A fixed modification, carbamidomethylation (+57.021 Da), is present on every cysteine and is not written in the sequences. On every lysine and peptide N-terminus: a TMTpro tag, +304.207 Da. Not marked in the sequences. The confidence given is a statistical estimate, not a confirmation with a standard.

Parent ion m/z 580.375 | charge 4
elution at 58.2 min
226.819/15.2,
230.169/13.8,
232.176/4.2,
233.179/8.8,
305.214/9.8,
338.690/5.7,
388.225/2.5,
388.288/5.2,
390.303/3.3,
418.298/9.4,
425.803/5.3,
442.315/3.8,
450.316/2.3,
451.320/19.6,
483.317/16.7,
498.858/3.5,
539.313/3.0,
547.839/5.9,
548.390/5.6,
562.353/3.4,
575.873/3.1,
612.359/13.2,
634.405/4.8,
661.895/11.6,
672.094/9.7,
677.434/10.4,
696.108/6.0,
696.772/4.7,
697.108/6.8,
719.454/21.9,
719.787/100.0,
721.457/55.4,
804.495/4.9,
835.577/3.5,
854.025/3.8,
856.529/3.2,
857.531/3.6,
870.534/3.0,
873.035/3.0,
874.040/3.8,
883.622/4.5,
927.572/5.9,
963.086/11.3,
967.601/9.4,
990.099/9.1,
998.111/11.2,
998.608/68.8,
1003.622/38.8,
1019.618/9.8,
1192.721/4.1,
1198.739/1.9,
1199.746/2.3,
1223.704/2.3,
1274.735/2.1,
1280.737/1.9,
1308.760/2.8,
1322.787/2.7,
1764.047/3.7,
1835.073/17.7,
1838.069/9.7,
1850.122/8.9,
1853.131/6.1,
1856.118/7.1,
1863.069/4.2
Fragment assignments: 451.320 y1 +K, 883.622 y2 +K, 442.315 y2²⁺, 498.858 y3²⁺ +L, 548.390 y4²⁺ +V, 677.434 y6²⁺ +EE, 634.405 y8³⁺ +KD, 418.298 b1 +L, 425.803 b2²⁺ +K, 483.317 b3²⁺ +D, 547.839 b4²⁺ +E, 1223.704 b5 +E, 612.359 b5²⁺, 1322.787 b6 +V, 661.895 b6²⁺, 390.303 a1, 575.873 p-H2O⁴⁺, 305.214 tag ion
Proposed sequence: LKDEEVLKK
Posterior probability: 0.80
Lower-ranked matches: LKDEEVIKK, probability 0.15
The sequence fits with Ile and with Leu.
Precursor neutral mass: 2317.471 Da

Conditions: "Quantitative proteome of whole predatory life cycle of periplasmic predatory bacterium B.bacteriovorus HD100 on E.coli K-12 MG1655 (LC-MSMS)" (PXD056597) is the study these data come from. Species sampled: Bdellovibrio bacteriovorus HD100. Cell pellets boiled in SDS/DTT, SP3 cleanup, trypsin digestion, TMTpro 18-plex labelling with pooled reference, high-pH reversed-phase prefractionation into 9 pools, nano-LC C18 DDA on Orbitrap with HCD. Experimental condition: strain: HD100 and K-12 MG1655; material: cell pellet; genotype: wild type; medium: Ca/HEPES buffer. The digesting enzyme was trypsin. The instrument was Orbitrap Fusion Lumos.